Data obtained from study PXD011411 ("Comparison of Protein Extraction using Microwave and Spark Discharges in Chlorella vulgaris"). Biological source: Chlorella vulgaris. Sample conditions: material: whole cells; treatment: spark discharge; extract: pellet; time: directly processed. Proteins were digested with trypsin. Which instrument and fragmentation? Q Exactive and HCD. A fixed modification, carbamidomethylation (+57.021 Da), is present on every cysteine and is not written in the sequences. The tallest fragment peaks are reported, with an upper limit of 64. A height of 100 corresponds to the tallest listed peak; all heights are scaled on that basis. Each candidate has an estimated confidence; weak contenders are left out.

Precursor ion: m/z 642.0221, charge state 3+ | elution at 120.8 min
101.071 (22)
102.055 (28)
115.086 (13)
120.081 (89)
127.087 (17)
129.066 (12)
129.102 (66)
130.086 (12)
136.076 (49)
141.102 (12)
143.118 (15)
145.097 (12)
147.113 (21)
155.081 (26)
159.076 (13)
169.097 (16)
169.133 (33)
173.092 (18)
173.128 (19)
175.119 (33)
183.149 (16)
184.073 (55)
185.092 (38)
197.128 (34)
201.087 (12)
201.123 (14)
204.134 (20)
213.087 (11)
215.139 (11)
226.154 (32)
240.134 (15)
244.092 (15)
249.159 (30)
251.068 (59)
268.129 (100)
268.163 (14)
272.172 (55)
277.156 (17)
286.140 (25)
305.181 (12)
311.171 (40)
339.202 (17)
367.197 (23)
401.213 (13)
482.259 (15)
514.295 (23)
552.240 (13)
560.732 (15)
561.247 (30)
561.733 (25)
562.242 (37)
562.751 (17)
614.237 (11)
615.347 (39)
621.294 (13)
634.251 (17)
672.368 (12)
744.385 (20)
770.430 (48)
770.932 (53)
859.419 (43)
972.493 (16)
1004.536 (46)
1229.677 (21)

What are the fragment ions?
147.113: y_1; 204.134: y_2; 305.181: y_3; 1004.536: y_9; 1229.677: y_11; 615.347: y_11²⁺; 672.368: y_12²⁺; 770.430: y_14²⁺; 185.092: b_2; 286.140: b_3; 482.259: b_5; 129.102: y_1-H2O; 130.086: y_1-NH3; 201.123: y_4-NH3²⁺; 268.129: b_3-H2O; 367.197: b_4-H2O; 311.171: PVN internal; 120.081: F immonium; 770.932: y_14²⁺ 13C

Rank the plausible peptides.
[Acetyl]-AATVPVNPKPFLNDLTGK
Probability correct: 0.99